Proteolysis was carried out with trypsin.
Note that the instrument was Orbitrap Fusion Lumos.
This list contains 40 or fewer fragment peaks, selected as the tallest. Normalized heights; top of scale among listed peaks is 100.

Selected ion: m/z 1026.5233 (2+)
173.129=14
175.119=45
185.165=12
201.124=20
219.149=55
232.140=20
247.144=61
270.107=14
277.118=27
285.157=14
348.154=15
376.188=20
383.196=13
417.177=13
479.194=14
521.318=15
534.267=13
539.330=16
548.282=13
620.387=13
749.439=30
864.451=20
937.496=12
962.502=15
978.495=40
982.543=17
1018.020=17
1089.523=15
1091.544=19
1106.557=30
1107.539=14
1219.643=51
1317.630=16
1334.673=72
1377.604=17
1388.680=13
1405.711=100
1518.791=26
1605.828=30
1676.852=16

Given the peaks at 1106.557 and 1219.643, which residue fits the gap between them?
gap=113.086; residue=leucine or isoleucine (L/I); residue mass=113.084

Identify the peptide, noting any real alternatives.
VFEASLADLQNDEVAFRK
Match confidence: 0.99

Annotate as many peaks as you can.
y12 = 1405.711, y11 = 1334.673, b2 = 247.144, a2 = 219.149, y10 = 1219.643, y8 = 978.495, y14 = 1605.828, y9 = 1106.557, y6 = 749.439, internal-FE = 277.118, y13 = 1518.791, internal-SL = 201.124, y7 = 864.451, b3 = 376.188, parent-NH3^2+ = 1018.020, y11-NH3 = 1317.630, y15 = 1676.852, internal-FEA = 348.154, y9-NH3 = 1089.523, y4 = 521.318, internal-SL-CO = 173.129, y12-NH3 = 1388.680, y5 = 620.387